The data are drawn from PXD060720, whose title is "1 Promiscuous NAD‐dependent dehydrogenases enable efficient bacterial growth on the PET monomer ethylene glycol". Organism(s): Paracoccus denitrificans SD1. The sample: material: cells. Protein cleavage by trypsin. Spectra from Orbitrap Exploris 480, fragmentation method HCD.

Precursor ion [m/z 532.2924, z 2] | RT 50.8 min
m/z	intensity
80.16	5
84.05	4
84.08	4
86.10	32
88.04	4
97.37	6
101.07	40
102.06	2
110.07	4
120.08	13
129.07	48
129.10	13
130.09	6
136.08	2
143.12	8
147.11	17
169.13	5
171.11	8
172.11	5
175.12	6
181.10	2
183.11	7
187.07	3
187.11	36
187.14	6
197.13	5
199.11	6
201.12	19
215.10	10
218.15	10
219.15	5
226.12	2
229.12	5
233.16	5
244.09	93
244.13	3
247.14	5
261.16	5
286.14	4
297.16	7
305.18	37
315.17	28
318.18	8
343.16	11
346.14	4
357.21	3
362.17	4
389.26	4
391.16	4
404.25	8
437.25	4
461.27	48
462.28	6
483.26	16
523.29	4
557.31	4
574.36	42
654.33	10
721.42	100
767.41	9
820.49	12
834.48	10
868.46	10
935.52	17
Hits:
1. GADVFLGVSAK, 99%
Chemical formula: C48H78N12O15; Monoisotopic mass: 1062.5710 Da; Error: -0.7 ppm; Matched intensity: 82%; Protein: Malate dehydrogenase (Oxaloacetate-decarboxylating) (NADP(+)), Phosphate acetyltransferase (Pden_0848, A1B0B6); Protein positions: 263-273; Organism: Paracoccus denitrificans; Observed mass: 1062.570 Da; Order taken from the database: G1-A2
Fragment annotation: {"y7+": 721.42, "b3+": 244.09, "b2+": 129.07, "y5+": 461.27, "y6+": 574.36, "a2+": 101.07, "y3+": 305.18, "int VS": 187.11, "immonium L/I": 86.10, "a4+": 315.17, "y2-NH3+": 201.12, "y9+": 935.52, "y1+": 147.11, "y1-H2O+": 129.10, "immonium F": 120.08, "y8+": 820.49, "b4+": 343.16, "int DV": 215.10, "y2+": 218.15, "int LG-CO": 143.12, "y4+": 404.25, "int LG": 171.11, "int FLG": 318.18, "y1-NH3+": 130.09, "int VF-CO": 219.15, "int FL-CO": 233.16, "int FL": 261.16, "int VF": 247.14, "immonium D": 88.04, "int DVF": 362.17, "immonium K-NH3": 84.08, "int ADV": 286.14, "precursor-H2O++": 523.29, "int AD": 187.07, "int LGVS": 357.21, "int GVS": 244.13, "int GVS-H2O": 226.12}